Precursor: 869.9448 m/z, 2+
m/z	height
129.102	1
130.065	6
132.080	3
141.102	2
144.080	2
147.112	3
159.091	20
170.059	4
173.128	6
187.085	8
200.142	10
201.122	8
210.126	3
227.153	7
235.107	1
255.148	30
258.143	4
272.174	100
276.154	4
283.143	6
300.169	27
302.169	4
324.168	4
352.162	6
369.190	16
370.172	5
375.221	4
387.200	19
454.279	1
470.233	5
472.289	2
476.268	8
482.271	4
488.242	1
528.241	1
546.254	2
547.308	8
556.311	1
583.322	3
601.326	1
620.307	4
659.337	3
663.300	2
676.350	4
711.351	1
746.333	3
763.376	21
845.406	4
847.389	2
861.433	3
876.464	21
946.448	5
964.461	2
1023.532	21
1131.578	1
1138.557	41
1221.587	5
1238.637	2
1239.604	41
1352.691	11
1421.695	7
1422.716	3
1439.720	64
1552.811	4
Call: WISLTN(+0.98)FISEATVEK
Confidence: 0.99
Not ruled out: n/a
Monoisotopic mass: 1737.8825 Da
Explained intensity: 77%
Backbone bonds with an ion: 14 of 14
From protein: Protein AAR2 homolog (AAR2, Q9Y312)
Location: 133-147
Protein's organism: Homo sapiens
Observed mass: 1737.875 Da
Fragment matches: y1 147.112; y2 276.154; y3 375.221; y4 476.268; y5 547.308; y6 676.350; y7 763.376; y8 876.464; y9 1023.532; y10 1138.557; y11 1239.604; y11^2+ 620.307; y12 1352.691; y13 1439.720; y14 1552.811; b2 300.169; b3 387.200; b5 601.326; y1-H2O 129.102; y2-H2O 258.143; y11-H2O 1221.587; y13-H2O^2+ 711.351; b3-H2O 369.190; b4-H2O 482.271; b5-H2O 583.322; a2 272.174; p-NH3^2+ 861.433; int IS-CO 173.128; int IS 201.122; int SLT 302.169; imm. W 159.091

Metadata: The biological material was derived from Homo sapiens. Enzyme: trypsin. Fragmented by HCD.